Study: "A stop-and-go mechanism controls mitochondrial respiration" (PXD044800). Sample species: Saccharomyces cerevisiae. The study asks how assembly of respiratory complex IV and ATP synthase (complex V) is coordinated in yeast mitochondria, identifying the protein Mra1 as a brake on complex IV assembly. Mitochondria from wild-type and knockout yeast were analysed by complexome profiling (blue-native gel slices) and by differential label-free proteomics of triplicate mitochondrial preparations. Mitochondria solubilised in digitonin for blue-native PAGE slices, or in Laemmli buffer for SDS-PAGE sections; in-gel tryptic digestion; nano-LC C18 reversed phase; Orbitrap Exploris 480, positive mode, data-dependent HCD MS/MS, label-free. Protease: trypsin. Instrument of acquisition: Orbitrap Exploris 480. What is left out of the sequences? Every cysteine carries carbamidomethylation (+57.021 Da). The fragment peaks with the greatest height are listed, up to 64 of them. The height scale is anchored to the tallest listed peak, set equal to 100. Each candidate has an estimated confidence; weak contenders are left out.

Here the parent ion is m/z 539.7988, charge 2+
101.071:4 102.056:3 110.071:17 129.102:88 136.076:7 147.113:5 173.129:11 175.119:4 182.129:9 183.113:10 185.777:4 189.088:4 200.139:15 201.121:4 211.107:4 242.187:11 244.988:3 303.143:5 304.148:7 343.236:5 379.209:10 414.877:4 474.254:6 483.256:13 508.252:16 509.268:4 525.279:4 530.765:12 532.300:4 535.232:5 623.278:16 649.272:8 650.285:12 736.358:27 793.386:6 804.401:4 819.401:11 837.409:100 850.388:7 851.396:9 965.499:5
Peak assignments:
| m/z | ion |
|---|---|
| 175.12 | y1 |
| 379.21 | y3 |
| 508.25 | y4 |
| 623.28 | y5 |
| 736.36 | y6 |
| 837.41 | y7 |
| 965.50 | y8 |
| 483.26 | y8 2+ |
| 242.19 | b2 |
| 343.24 | b3 |
| 819.40 | y7-H2O |
| 474.25 | y8-H2O 2+ |
| 102.06 | Imm-E |
Likeliest peptide: IKTLDEFGR
Reliability: 99%
Not ruled out: none
PTMs: none; Elemental formula: C48H79N13O15; Monoisotopic mass: 1077.5819 Da; Share of listed intensity explained: 45%; Protein match: Small ribosomal subunit protein uS9m (MRPS9, P38120); Protein's organism: Saccharomyces cerevisiae; Measured neutral mass: 1077.583 Da; Order not fixed by the main ion series: F7-G8